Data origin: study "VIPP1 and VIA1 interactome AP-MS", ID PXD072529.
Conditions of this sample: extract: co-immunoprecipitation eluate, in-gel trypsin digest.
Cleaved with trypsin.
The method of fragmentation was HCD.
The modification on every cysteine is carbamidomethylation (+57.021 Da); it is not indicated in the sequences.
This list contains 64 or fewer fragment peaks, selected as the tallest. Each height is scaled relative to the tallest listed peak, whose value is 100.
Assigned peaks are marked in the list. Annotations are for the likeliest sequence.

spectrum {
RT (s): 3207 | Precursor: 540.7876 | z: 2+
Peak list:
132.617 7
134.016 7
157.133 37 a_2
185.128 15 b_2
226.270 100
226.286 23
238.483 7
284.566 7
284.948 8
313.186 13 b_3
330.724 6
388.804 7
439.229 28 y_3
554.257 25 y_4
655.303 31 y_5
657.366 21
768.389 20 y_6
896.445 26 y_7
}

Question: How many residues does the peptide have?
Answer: Length: 9 residues.

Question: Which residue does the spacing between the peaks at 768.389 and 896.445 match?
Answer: The spacing of 128.056 matches glutamine (Q), whose residue mass is 128.059.

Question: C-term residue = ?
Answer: Arginine, R.

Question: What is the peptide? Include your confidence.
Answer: AIQLTN(+0.98)TYR
Match confidence: 0.99

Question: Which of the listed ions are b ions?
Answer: b2 and b3.

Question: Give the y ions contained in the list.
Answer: y3, y4, y5, y6 and y7.

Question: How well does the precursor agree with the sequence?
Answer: The mass error is -0.4 ppm, as the calculated m/z is 540.7878.